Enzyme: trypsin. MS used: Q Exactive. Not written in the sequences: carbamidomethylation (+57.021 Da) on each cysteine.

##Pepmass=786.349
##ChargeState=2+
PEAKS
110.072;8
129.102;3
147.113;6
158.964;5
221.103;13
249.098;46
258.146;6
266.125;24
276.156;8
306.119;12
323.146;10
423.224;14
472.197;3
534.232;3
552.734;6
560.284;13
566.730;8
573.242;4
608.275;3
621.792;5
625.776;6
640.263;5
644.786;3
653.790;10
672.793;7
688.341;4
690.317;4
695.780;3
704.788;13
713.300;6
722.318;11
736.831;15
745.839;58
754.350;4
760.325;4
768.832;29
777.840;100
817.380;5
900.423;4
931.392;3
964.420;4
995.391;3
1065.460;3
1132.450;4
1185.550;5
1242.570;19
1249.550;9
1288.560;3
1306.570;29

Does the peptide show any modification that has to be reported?
Yes, specifically oxidation on M7.

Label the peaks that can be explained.
m/z 110.072: Imm-H
m/z 129.102: y1-H2O
m/z 147.113: y1
m/z 249.098: b2-NH3
m/z 258.146: y2-H2O
m/z 266.125: b2
m/z 276.156: y2
m/z 306.119: b3-NH3
m/z 323.146: b3
m/z 423.224: y3
m/z 560.284: y4
m/z 566.730: b10-NH3 2+
m/z 608.275: b6
m/z 621.792: y11-CH4SO 2+
m/z 640.263: b11-NH3 2+
m/z 644.786: y11-H2O 2+
m/z 653.790: y11 2+
m/z 688.341: y5
m/z 690.317: y12-CH4SO 2+
m/z 704.788: b12-NH3 2+
m/z 713.300: b12 2+
m/z 722.318: y12 2+
m/z 754.350: p-CH4SO 2+
m/z 777.840: p-NH3 2+
m/z 817.380: y6
m/z 900.423: y7-CH4SO
m/z 964.420: y7
m/z 995.391: b9-NH3
m/z 1065.460: y8
m/z 1132.450: b10-NH3
m/z 1185.550: y10-CH4SO
m/z 1242.570: y11-CH4SO
m/z 1249.550: y10
m/z 1288.560: y11-H2O
m/z 1306.570: y11

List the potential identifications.
QHGPSTM(+15.99)EQHFEK (high, 99%)

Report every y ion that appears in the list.
y1, y2, y3, y4, y5, y6, y7, y8, y10, y11 and y12.

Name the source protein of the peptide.
Vitellogenin B1 (vtg b1, Q7SZF6), residues 937 to 949; the same sequence is also encoded elsewhere (other genes: 1).

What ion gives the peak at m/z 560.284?
The peak at m/z 560.284 comes from y4, that is, the last 4 residues (HFEK), charge 1+.